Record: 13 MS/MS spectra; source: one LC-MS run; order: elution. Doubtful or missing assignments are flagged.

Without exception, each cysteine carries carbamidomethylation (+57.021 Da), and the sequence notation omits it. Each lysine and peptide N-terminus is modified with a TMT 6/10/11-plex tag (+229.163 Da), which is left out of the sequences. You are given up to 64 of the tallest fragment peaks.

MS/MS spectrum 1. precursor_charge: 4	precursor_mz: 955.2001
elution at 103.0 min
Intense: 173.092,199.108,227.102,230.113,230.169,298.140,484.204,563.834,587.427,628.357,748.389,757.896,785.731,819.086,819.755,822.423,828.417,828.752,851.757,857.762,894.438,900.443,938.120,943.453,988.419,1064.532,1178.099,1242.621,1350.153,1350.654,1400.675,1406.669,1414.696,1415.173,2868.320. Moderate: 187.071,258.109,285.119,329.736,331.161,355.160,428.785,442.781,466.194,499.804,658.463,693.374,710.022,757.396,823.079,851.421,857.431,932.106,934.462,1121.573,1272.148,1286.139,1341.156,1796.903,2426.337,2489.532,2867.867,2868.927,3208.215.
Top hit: KAPENQEEEEERAELNQ[Deamidated]SEEPEAGESSTGGP picked at isotope +1
Probability: 0.50
Could also be: KAPENQEEEEERAELNQSEEPEAGESSTGGP picked at isotope +2 (0.20); KAPENQEEEEERAELN[Deamidated]QSEEPEAGESSTGGP picked at isotope +1 (0.20)
From protein: Advanced glycosylation end product-specific receptor (AGER, Q15109)
Interpreted peaks, taking the likeliest candidate:
| m/z | ion |
|---|---|
| 173.092 | y2+ |
| 187.071 | GE internal |
| 199.108 | PE-CO internal |
| 227.102 | PE internal |
| 230.113 | y3+ |
| 230.169 | tag ion |
| 258.109 | QE internal |
| 298.140 | APE internal |
| 329.736 | b2++ |
| 331.161 | y4+ |
| 355.160 | PEAG internal |
| 442.781 | b4++ |
| 484.204 | PEAGE internal |
| 499.804 | b5++ |
| 563.834 | b6++ |
| 587.427 | b1+ |
| 628.357 | b7++ |
| 658.463 | b2+ |
| 710.022 | b14+++ |
| 748.389 | b9-H2O++ |
| 757.396 | b9++ |
| 757.896 | b9++ iso1 |
| 785.731 | b16+++ |
| 828.752 | b17+++ |
| 857.762 | b18+++ |
| 988.419 | y11+ |
| 1064.532 | b14++ |
| 1178.099 | b16++ |
| 1242.621 | b17++ |
| 1286.139 | b18++ |
| 1350.654 | b19++ |
| 1406.669 | b20-NH3++ |
| 1415.173 | b20++ |

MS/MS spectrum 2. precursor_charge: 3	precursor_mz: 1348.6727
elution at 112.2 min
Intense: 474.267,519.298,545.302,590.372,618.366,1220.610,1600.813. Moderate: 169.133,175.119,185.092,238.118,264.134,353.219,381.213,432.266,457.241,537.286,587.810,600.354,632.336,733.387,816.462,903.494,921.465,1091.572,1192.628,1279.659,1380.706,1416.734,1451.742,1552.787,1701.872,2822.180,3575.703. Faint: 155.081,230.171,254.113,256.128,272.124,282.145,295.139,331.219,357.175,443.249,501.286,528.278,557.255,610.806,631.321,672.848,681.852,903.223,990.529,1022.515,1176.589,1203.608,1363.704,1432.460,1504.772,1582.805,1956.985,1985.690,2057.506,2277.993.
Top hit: TTSVPTSSTTSTATTSTTSGPGTTPSPVPTTSTTSAPTTR picked at isotope +1
Probability: 0.99
Could also be: -
Calculated mass: 4041.9916 Da | Cleavages seen: 25 of 39 | From protein: Mucin-5AC (MUC5AC, P98088) | Order not shown by the fragments: P5-T6, T15-G20, P21-T23, P25-S26, P27-V28, P29-T30, S32-T33, P37-T39
Interpreted peaks:
| m/z | ion |
|---|---|
| 155.081 | GP internal |
| 175.119 | y1+ |
| 185.092 | PS internal |
| 230.171 | tag ion |
| 238.118 | PGT-H2O internal |
| 256.128 | PGT internal |
| 264.134 | PSP-H2O internal |
| 282.145 | PSP internal |
| 331.219 | b1+ |
| 357.175 | PGTT internal |
| 381.213 | PSPV internal |
| 432.266 | b2+ |
| 457.241 | y4-NH3+ |
| 474.267 | y4+ |
| 501.286 | b3-H2O+ |
| 519.298 | b3+ |
| 528.278 | y5-NH3+ |
| 545.302 | y5+ |
| 590.372 | a4+ |
| 600.354 | b4-H2O+ |
| 610.806 | y12++ |
| 618.366 | b4+ |
| 632.336 | y6+ |
| 733.387 | y7+ |
| 816.462 | b6+ |
| 903.494 | b7+ |
| 921.465 | y9+ |
| 990.529 | b8+ |
| 1022.515 | y10+ |
| 1091.572 | b9+ |
| 1192.628 | b10+ |
| 1220.610 | y12+ |
| 1279.659 | b11+ |
| 1380.706 | b12+ |
| 1416.734 | y14+ |
| 1451.742 | b13+ |
| 1552.787 | b14+ |
| 1582.805 | y16-H2O+ |
| 1600.813 | y16+ |
| 1701.872 | y17+ |
| 1956.985 | y20+ |

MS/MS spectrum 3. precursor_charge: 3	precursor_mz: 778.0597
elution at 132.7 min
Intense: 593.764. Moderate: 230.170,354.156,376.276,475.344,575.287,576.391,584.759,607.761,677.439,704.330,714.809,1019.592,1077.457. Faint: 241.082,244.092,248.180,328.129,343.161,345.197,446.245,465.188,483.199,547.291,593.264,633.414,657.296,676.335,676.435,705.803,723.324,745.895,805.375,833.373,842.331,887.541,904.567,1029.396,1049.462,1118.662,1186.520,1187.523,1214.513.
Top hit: DTEEED[Dehydrated]FHVDQVTTVK
Probability: 0.85
Could also be: -
Calculated mass: 2331.1636 Da | Cleavages seen: 13 of 15 | From protein: Alpha-1-antitrypsin (SERPINA1, P01009) | Order not shown by the fragments: D6-F7, Q11-V12
Interpreted peaks:
| m/z | ion |
|---|---|
| 230.170 | tag ion |
| 244.092 | DQ internal |
| 343.161 | VDQ internal |
| 345.197 | b1+ |
| 376.276 | y1+ |
| 446.245 | b2+ |
| 475.344 | y2+ |
| 547.291 | a3+ |
| 575.287 | b3+ |
| 576.391 | y3+ |
| 607.761 | b8++ |
| 657.296 | b9++ |
| 676.335 | a4+ |
| 677.439 | y4+ |
| 704.330 | b4+ |
| 705.803 | b10-H2O++ |
| 714.809 | b10++ |
| 805.375 | a5+ |
| 833.373 | b5+ |
| 887.541 | y6-NH3+ |
| 904.567 | y6+ |
| 1019.592 | y7+ |
| 1049.462 | a7+ |
| 1077.457 | b7+ |
| 1118.662 | y8+ |
| 1186.520 | a8+ |
| 1187.523 | a8+ iso1 |
| 1214.513 | b8+ |

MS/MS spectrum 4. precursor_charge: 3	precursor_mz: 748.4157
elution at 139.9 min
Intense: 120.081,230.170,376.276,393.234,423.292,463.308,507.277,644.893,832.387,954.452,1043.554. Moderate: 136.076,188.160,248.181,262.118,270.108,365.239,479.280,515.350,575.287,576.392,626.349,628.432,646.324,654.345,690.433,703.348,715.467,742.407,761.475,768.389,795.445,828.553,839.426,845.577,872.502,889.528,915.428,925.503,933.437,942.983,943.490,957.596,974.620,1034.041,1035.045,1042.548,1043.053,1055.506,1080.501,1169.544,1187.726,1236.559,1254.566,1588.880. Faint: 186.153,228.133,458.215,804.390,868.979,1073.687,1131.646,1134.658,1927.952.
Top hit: YNFNADTNVELSLRK picked at isotope +1
Probability: 0.99
Could also be: -
Calculated mass: 2241.2159 Da | Cleavages seen: 11 of 14 | From protein: Sorbin and SH3 domain-containing protein 2 (SORBS2, O94875) | Order not shown by the fragments: L11-R14
Interpreted peaks:
| m/z | ion |
|---|---|
| 120.081 | immonium F |
| 136.076 | immonium Y |
| 230.170 | tag ion |
| 262.118 | NF internal |
| 365.239 | a1+ |
| 376.276 | y1+ |
| 393.234 | b1+ |
| 423.292 | y5++ |
| 479.280 | a2+ |
| 507.277 | b2+ |
| 515.350 | y2-NH3+ |
| 626.349 | a3+ |
| 628.432 | y3-NH3+ |
| 644.893 | y9++ |
| 654.345 | b3+ |
| 715.467 | y4-NH3+ |
| 742.407 | p-NH3+++ |
| 768.389 | b4+ |
| 828.553 | y5-NH3+ |
| 839.426 | b5+ |
| 845.577 | y5+ |
| 925.503 | y14++ |
| 954.452 | b6+ |
| 957.596 | y6-NH3+ |
| 974.620 | y6+ |
| 1055.506 | b7+ |
| 1073.687 | y7+ |
| 1169.544 | b8+ |
| 1187.726 | y8+ |
| 1588.880 | y12+ |

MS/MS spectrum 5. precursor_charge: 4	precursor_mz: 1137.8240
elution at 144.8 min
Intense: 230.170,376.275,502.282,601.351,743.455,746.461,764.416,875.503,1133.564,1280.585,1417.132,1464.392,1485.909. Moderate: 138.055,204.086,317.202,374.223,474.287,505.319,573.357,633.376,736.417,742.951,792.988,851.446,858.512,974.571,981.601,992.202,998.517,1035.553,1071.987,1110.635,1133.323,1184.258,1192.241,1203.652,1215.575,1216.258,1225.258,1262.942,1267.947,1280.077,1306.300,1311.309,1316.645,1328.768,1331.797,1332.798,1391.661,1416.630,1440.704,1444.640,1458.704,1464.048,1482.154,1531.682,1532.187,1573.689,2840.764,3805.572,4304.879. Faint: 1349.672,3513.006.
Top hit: SGQVYSFGCNDEGALGRDTSVEGSEMVPGKVELQEK picked at isotope +1
Probability: 0.99
Could also be: -
Calculated mass: 4546.2564 Da | Cleavages seen: 21 of 35 | From protein: Regulator of chromosome condensation (RCC1, P18754) | Order not shown by the fragments: G8-C9, N10-D11, G13-D18, T19-E22, G23-E25, P28-K30
Interpreted peaks:
| m/z | ion |
|---|---|
| 230.170 | tag ion |
| 317.202 | b1+ |
| 374.223 | b2+ |
| 376.275 | y1+ |
| 474.287 | a3+ |
| 502.282 | b3+ |
| 505.319 | y2+ |
| 573.357 | a4+ |
| 601.351 | b4+ |
| 633.376 | y3+ |
| 736.417 | a5+ |
| 743.455 | y9++ |
| 746.461 | y4+ |
| 764.416 | b5+ |
| 792.988 | y10++ |
| 851.446 | b6+ |
| 858.512 | y11++ |
| 875.503 | y5+ |
| 974.571 | y6+ |
| 992.202 | y24+++ |
| 998.517 | b7+ |
| 1071.987 | b18++ |
| 1133.323 | p-NH3++++ |
| 1133.564 | p-NH3++++ iso1 |
| 1215.575 | b9+ |
| 1267.947 | b32+++ |
| 1280.077 | b22++ |
| 1280.585 | b22++ iso1 |
| 1416.630 | b25++ |
| 1417.132 | b25++ iso1 |
| 1444.640 | b11+ |
| 1482.154 | b26++ |
| 1485.909 | y9+ |
| 1531.682 | b27++ |
| 1532.187 | b27++ iso1 |
| 1573.689 | b12+ |

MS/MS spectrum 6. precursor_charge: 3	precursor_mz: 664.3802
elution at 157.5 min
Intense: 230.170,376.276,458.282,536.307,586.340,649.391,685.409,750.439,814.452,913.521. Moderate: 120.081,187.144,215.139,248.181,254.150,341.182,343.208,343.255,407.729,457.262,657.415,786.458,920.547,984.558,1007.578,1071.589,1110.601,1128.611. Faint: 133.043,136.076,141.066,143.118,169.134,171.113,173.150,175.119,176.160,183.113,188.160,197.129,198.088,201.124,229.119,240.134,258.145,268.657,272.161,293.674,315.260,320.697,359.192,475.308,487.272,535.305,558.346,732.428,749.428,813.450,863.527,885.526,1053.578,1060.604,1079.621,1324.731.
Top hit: LDQVEVASGLTLCK
Probability: 0.99
Could also be: -
Calculated mass: 1990.1175 Da | Cleavages seen: 13 of 13 | From protein: Cathepsin D (CTSD, P07339) | Specificity: one end was not made by the enzyme | Order not shown by the fragments: none
Interpreted peaks:
| m/z | ion |
|---|---|
| 133.043 | immonium C(cam) |
| 143.118 | VA-CO internal |
| 171.113 | VA internal |
| 187.144 | LT-CO internal |
| 197.129 | LT-H2O internal |
| 201.124 | VE-CO internal |
| 215.139 | LT internal |
| 229.119 | VE internal |
| 230.170 | tag ion |
| 240.134 | VAS-H2O internal |
| 254.150 | GLT-H2O internal |
| 258.145 | VAS internal |
| 268.657 | y2++ |
| 272.161 | GLT internal |
| 315.260 | a1+ |
| 343.255 | b1+ |
| 359.192 | SGLT internal |
| 376.276 | y1+ |
| 458.282 | b2+ |
| 536.307 | y2+ |
| 558.346 | a3+ |
| 586.340 | b3+ |
| 649.391 | y3+ |
| 657.415 | a4+ |
| 685.409 | b4+ |
| 732.428 | y4-H2O+ |
| 750.439 | y4+ |
| 786.458 | a5+ |
| 814.452 | b5+ |
| 863.527 | y5+ |
| 885.526 | a6+ |
| 913.521 | b6+ |
| 920.547 | y6+ |
| 984.558 | b7+ |
| 1007.578 | y7+ |
| 1053.578 | b8-H2O+ |
| 1060.604 | y8-H2O+ |
| 1071.589 | b8+ |
| 1110.601 | b9-H2O+ |
| 1128.611 | b9+ |
| 1324.731 | b11-H2O+ |

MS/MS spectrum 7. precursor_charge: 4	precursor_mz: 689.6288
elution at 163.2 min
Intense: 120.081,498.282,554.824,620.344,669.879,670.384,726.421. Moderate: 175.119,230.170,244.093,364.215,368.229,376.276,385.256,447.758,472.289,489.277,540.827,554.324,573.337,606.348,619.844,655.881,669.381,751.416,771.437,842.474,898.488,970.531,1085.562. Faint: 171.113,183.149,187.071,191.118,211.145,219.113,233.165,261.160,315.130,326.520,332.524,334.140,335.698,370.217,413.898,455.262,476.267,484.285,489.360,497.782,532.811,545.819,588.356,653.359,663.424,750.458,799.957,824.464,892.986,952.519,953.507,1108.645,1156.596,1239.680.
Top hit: no confident match

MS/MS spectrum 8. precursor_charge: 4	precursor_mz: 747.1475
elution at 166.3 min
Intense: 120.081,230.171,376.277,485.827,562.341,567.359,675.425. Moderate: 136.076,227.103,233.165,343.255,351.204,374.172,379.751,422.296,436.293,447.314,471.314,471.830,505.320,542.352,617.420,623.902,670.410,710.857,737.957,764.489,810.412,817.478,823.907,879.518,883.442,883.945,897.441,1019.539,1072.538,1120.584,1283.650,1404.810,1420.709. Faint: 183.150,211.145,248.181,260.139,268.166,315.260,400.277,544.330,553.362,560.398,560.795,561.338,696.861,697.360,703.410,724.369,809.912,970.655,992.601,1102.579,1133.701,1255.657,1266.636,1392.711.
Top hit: IGAAQFSDTYHPEFPLGTFIGEK picked at isotope +2
Probability: 0.99
Could also be: -
Calculated mass: 2982.5533 Da | Cleavages seen: 16 of 22 | From protein: Collagen alpha-6(VI) chain (COL6A6, A6NMZ7) | Order not shown by the fragments: S7-D8, P12-E13, P15-F19
Interpreted peaks:
| m/z | ion |
|---|---|
| 120.081 | immonium F |
| 136.076 | immonium Y |
| 183.150 | PL-CO internal |
| 211.145 | PL internal |
| 227.103 | PE internal |
| 230.171 | tag ion |
| 268.166 | PLG internal |
| 315.260 | a1+ |
| 343.255 | b1+ |
| 374.172 | PEF internal |
| 376.277 | y1+ |
| 400.277 | b2+ |
| 471.314 | b3+ |
| 505.320 | y2+ |
| 542.352 | b4+ |
| 544.330 | y3-H2O+ |
| 562.341 | y3+ |
| 670.410 | b5+ |
| 675.425 | y4+ |
| 710.857 | b11++ |
| 817.478 | b6+ |
| 823.907 | b13++ |
| 897.441 | b14++ |
| 1019.539 | b8+ |
| 1072.538 | b18-H2O++ |
| 1102.579 | b9-H2O+ |
| 1120.584 | b9+ |
| 1255.657 | a10+ |
| 1283.650 | b10+ |
| 1392.711 | a11+ |
| 1420.709 | b11+ |

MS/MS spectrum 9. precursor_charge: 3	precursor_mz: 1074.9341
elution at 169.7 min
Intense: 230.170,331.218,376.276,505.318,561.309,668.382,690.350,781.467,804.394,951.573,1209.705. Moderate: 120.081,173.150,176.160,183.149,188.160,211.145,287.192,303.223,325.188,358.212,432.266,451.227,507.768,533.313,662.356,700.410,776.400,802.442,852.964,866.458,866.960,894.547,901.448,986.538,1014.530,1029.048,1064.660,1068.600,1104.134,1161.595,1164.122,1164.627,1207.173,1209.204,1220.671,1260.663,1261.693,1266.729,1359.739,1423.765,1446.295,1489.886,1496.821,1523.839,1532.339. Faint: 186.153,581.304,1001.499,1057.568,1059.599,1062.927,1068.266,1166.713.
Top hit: TTEENPIFVVSREPLNTIGLIYEK picked at isotope +2
Probability: 0.99
Could also be: -
Calculated mass: 3219.7797 Da | Cleavages seen: 18 of 23 | From protein: Serine/threonine-protein kinase TBK1 (TBK1, Q9UHD2) | Order not shown by the fragments: S11-E13, P14-T17
Interpreted peaks:
| m/z | ion |
|---|---|
| 120.081 | immonium F |
| 183.149 | PI-CO internal |
| 211.145 | PI internal |
| 230.170 | tag ion |
| 303.223 | a1+ |
| 325.188 | NPI internal |
| 331.218 | b1+ |
| 358.212 | PIF internal |
| 376.276 | y1+ |
| 432.266 | b2+ |
| 505.318 | y2+ |
| 533.313 | a3+ |
| 561.309 | b3+ |
| 662.356 | a4+ |
| 668.382 | y3+ |
| 690.350 | b4+ |
| 776.400 | a5+ |
| 781.467 | y4+ |
| 804.394 | b5+ |
| 866.458 | b13++ |
| 866.960 | b13++ iso1 |
| 894.547 | y5+ |
| 901.448 | b6+ |
| 951.573 | y6+ |
| 986.538 | a7+ |
| 1014.530 | b7+ |
| 1064.660 | y7+ |
| 1068.266 | p-H2O+++ |
| 1068.600 | p-NH3+++ |
| 1104.134 | y17++ |
| 1161.595 | b8+ |
| 1164.122 | b19++ |
| 1164.627 | b19++ iso1 |
| 1209.204 | y19++ |
| 1209.705 | y19++ iso1 |
| 1220.671 | b20++ |
| 1260.663 | b9+ |
| 1359.739 | b10+ |
| 1489.886 | y11+ |

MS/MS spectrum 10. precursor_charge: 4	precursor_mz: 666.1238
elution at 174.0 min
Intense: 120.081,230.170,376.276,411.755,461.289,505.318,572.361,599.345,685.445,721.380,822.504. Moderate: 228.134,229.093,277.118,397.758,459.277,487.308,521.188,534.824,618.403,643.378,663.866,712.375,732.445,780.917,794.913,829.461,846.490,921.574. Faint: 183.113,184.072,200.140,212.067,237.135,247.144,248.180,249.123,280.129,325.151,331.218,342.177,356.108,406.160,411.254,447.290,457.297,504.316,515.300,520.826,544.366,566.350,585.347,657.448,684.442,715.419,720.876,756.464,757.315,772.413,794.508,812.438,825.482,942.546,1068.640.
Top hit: TQLLHVFEEDFILNNLEK picked at isotope +1
Probability: 0.99
Could also be: -
Calculated mass: 2659.4627 Da | Cleavages seen: 16 of 17 | From protein: DmX-like protein 1 (DMXL1, Q9Y485) | Order not shown by the fragments: none
Interpreted peaks:
| m/z | ion |
|---|---|
| 120.081 | immonium F |
| 200.140 | LN-CO internal |
| 228.134 | LN internal |
| 229.093 | NN internal |
| 230.170 | tag ion |
| 237.135 | HV internal |
| 247.144 | VF internal |
| 249.123 | FE-CO internal |
| 277.118 | FE internal |
| 331.218 | b1+ |
| 342.177 | LNN internal |
| 376.276 | y1+ |
| 406.160 | FEE internal |
| 411.755 | b5++ |
| 459.277 | b2+ |
| 461.289 | b6++ |
| 487.308 | y2-H2O+ |
| 505.318 | y2+ |
| 521.188 | FEED internal |
| 534.824 | b7++ |
| 544.366 | a3+ |
| 572.361 | b3+ |
| 599.345 | b8++ |
| 618.403 | y3+ |
| 657.448 | a4+ |
| 663.866 | b9++ |
| 685.445 | b4+ |
| 712.375 | b10-H2O++ |
| 715.419 | y4-NH3+ |
| 721.380 | b10++ |
| 732.445 | y4+ |
| 794.508 | a5+ |
| 794.913 | b11++ |
| 822.504 | b5+ |
| 829.461 | y5-NH3+ |
| 846.490 | y5+ |
| 921.574 | b6+ |
| 942.546 | y6-NH3+ |
| 1068.640 | b7+ |

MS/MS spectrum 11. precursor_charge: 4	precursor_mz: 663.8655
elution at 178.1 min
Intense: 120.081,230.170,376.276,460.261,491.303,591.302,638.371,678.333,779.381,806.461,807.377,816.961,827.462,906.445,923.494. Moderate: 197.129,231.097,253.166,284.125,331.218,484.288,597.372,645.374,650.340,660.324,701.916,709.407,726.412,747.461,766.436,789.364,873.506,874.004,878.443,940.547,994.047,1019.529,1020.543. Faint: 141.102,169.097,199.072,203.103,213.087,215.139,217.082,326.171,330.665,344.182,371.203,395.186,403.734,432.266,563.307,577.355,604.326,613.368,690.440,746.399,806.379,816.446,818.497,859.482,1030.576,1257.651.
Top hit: TEMSEVLTEILRVDPAFDK picked at isotope +1
Probability: 0.99
Could also be: -
Calculated mass: 2650.4293 Da | Cleavages seen: 16 of 18 | From protein: Mitochondrial import inner membrane translocase subunit TIM44 (TIMM44, O43615) | Order not shown by the fragments: L11-R12, V13-D14
Interpreted peaks:
| m/z | ion |
|---|---|
| 120.081 | immonium F |
| 141.102 | PA-CO internal |
| 169.097 | PA internal |
| 197.129 | LT-H2O internal |
| 199.072 | SE-H2O internal |
| 203.103 | TE-CO internal |
| 213.087 | DP internal |
| 215.139 | LT internal |
| 217.082 | SE internal |
| 230.170 | tag ion |
| 231.097 | TE internal |
| 284.125 | DPA internal |
| 326.171 | LTE-H2O internal |
| 331.218 | b1+ |
| 344.182 | LTE internal |
| 371.203 | RVD internal |
| 376.276 | y1+ |
| 403.734 | y5++ |
| 432.266 | a2+ |
| 460.261 | b2+ |
| 484.288 | LRVD internal |
| 491.303 | y2+ |
| 563.307 | a3+ |
| 591.302 | b3+ |
| 638.371 | y3+ |
| 645.374 | y9++ |
| 650.340 | a4+ |
| 660.324 | b4-H2O+ |
| 678.333 | b4+ |
| 701.916 | y10++ |
| 709.407 | y4+ |
| 766.436 | y11++ |
| 779.381 | a5+ |
| 789.364 | b5-H2O+ |
| 806.461 | y5+ |
| 807.377 | b5+ |
| 816.446 | b12++ |
| 816.961 | y12++ |
| 873.506 | y13++ |
| 874.004 | y13++ iso1 |
| 878.443 | a6+ |
| 906.445 | b6+ |
| 923.494 | b14++ |
| 1019.529 | b7+ |

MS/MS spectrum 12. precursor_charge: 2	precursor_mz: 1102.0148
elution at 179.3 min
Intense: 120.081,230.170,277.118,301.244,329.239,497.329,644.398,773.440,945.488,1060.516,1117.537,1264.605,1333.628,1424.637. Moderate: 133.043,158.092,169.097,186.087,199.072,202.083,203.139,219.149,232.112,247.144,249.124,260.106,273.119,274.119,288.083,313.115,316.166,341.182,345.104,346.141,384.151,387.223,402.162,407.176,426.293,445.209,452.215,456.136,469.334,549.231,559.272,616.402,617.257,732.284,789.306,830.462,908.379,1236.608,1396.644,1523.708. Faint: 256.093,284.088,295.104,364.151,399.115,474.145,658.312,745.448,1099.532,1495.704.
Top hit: VPAFEGDDGFCVFESNAI
Probability: 0.99
Could also be: -
Calculated mass: 2202.0142 Da | Cleavages seen: 13 of 17 | From protein: Elongation factor 1-gamma (EEF1G, P26641) | Specificity: one end was not made by the enzyme | Order not shown by the fragments: F13-N16, A17-I18
Interpreted peaks:
| m/z | ion |
|---|---|
| 120.081 | immonium F |
| 133.043 | immonium C(cam) |
| 158.092 | NA-CO internal |
| 169.097 | PA internal |
| 186.087 | NA internal |
| 202.083 | SN internal |
| 203.139 | y2+ |
| 219.149 | VF-CO internal |
| 230.170 | tag ion |
| 232.112 | CV-CO internal |
| 247.144 | VF internal |
| 249.124 | FE-CO internal |
| 260.106 | CV internal |
| 273.119 | SNA internal |
| 277.118 | FE internal |
| 288.083 | GDD internal |
| 301.244 | a1+ |
| 316.166 | PAF internal |
| 329.239 | b1+ |
| 345.104 | GDDG internal |
| 346.141 | FES-H2O internal |
| 364.151 | FES internal |
| 402.162 | ESNA internal |
| 407.176 | FCV internal |
| 426.293 | b2+ |
| 445.209 | PAFE internal |
| 469.334 | a3+ |
| 497.329 | b3+ |
| 616.402 | a4+ |
| 617.257 | PAFEGD internal |
| 644.398 | b4+ |
| 745.448 | a5+ |
| 773.440 | b5+ |
| 830.462 | b6+ |
| 945.488 | b7+ |
| 1060.516 | b8+ |
| 1099.532 | b9-H2O+ |
| 1117.537 | b9+ |
| 1236.608 | a10+ |
| 1264.605 | b10+ |
| 1396.644 | a11+ |
| 1424.637 | b11+ |
| 1495.704 | a12+ |
| 1523.708 | b12+ |

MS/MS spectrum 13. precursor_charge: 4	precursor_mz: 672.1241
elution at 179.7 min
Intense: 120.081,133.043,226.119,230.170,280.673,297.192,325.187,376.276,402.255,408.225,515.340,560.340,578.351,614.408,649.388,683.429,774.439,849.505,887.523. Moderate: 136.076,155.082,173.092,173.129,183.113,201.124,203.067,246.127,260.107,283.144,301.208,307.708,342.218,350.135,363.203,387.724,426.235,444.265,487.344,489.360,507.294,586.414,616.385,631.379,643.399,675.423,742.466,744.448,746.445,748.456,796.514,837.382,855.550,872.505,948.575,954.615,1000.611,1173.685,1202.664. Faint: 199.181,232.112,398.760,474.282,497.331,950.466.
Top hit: ATLVCLISDFYPGAVTVAW[Oxidation]K
Probability: 0.75
Could also be: -
Interpreted peaks:
| m/z | ion |
|---|---|
| 120.081 | immonium F |
| 133.043 | immonium C(cam) |
| 136.076 | immonium Y |
| 155.082 | PG internal |
| 173.129 | IS-CO internal |
| 183.113 | IS-H2O internal |
| 201.124 | IS internal |
| 203.067 | SD internal |
| 226.119 | PGA internal |
| 230.170 | tag ion |
| 232.112 | VC-CO internal |
| 260.107 | VC internal |
| 301.208 | b1+ |
| 325.187 | PGAV internal |
| 350.135 | SDF internal |
| 376.276 | y1+ |
| 402.255 | b2+ |
| 426.235 | PGAVT internal |
| 487.344 | a3+ |
| 497.331 | b3-H2O+ |
| 515.340 | b3+ |
| 560.340 | y2-H2O+ |
| 578.351 | y2+ |
| 586.414 | a4+ |
| 614.408 | b4+ |
| 631.379 | y3-H2O+ |
| 649.388 | y3+ |
| 746.445 | a5+ |
| 748.456 | y4+ |
| 774.439 | b5+ |
| 849.505 | y5+ |
| 887.523 | b6+ |
| 948.575 | y6+ |
| 1000.611 | b7+ |
| 1173.685 | y9+ |
| 1202.664 | b9+ |

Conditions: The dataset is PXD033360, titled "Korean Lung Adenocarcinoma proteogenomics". Sample species: Homo sapiens. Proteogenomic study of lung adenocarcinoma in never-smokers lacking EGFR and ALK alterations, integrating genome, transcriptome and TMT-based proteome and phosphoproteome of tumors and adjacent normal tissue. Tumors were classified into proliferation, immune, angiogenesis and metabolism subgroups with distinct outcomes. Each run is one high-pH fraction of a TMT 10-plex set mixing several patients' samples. Enzyme: trypsin. Note that the data were acquired on Q Exactive with HCD fragmentation.